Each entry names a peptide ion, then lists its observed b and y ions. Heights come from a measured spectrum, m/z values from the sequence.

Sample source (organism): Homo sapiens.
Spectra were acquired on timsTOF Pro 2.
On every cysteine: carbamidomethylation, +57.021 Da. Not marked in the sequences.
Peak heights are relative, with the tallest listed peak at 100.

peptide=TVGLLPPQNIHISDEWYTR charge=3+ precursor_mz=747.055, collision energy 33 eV
```
258.1448 ... 32 "b3"
371.2289 ... 45 "b4"
484.3130 ... 51 "b5"
754.3519 ... 6 "y5"
878.4261 ... 100 "y14 2+"
920.5200 ... 16 "b9"
934.9681 ... 39 "y15 2+"
1020.0209 ... 61 "y17 2+"
1069.4949 ... 37 "y8"
```

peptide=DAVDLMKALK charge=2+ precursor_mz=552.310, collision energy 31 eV
```
286.1397 ... 51 "b3"
590.3694 ... 78 "y5"
703.4535 ... 52 "y6"
818.4804 ... 100 "y7"
844.4233 ... 33 "b8"
917.5488 ... 48 "y8"
```

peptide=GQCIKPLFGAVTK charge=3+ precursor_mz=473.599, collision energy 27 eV
```
347.2289 ... 14 "y3"
416.7500 ... 78 "y8 2+"
475.2875 ... 47 "y5"
480.7975 ... 51 "y9 2+"
617.3549 ... 100 "y11 2+"
622.3559 ... 69 "y6"
735.4399 ... 26 "y7"
832.4927 ... 16 "y8"
960.5877 ... 32 "y9"
```